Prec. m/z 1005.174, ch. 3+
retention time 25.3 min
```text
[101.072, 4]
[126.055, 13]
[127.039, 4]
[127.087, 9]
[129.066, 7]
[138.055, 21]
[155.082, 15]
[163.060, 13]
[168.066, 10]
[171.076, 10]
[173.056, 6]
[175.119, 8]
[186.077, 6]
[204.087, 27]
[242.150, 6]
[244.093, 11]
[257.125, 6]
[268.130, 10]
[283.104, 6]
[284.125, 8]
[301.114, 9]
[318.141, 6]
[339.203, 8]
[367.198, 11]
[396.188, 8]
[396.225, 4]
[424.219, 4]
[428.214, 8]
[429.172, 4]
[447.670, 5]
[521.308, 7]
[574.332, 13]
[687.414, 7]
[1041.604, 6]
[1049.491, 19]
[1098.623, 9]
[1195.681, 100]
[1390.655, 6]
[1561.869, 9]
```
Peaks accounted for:
  1195.681 y13
  155.082 int(GP)
  574.332 y6
  367.198 int(PP(ox)GV)
  244.093 b3
  268.130 int(P(ox)GP)
  171.076 int(P(ox)G)
  301.114 b4
  1098.623 y12
  1561.869 y17
  127.087 int(GP-CO)
  428.214 int(P(ox)GEK)
  396.188 int(P(ox)GPQ)
  175.119 y1
  521.308 y11 2+
  129.066 int(AG)
  687.414 y7
  283.104 b4-H2O
  1041.604 y11
  257.125 int(AGQ)
  173.056 b2
  101.072 imm. Q
  424.219 int(P(ox)GVPG)
  429.172 b5
Best candidate: GDAGQP(ox)GEKGSP(ox)GPQGPP(ox)GVPGPSGLIGITGAR (prob. 30%); something else (prob. 70%)
Neutral mass: 3012.500 Da

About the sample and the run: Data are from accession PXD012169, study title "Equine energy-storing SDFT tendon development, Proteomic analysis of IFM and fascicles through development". Sampled organism(s): Equus caballus. The protease here was trypsin. The peptides were measured on Q Exactive.